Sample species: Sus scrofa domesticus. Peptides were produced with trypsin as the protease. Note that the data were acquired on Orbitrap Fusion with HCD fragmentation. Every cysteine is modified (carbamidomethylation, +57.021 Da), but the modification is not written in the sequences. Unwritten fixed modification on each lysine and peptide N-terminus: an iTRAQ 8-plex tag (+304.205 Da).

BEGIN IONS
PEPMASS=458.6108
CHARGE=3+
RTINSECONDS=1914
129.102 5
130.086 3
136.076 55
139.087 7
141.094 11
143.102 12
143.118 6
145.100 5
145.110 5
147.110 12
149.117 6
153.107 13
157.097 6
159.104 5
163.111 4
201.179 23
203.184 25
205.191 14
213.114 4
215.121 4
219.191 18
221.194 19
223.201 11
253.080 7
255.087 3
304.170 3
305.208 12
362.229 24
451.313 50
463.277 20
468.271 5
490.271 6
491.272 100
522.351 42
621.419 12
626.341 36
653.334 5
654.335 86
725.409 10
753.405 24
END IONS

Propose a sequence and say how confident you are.
- GEYVVAK, 99%

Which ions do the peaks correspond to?
451.313 y1, 522.351 y2, 621.419 y3, 362.229 b1, 491.272 b2, 654.335 b3, 753.405 b4, 463.277 a2, 626.341 a3, 725.409 a4, 136.076 imm. Y, 305.208 whole tag

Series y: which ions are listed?
y1, y2 and y3.

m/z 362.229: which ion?
The peak at m/z 362.229 is assigned to b1, which represents the first residue (G), charge 1+.

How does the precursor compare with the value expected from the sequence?
theoretical_mz=458.6131; error=-5.1 ppm.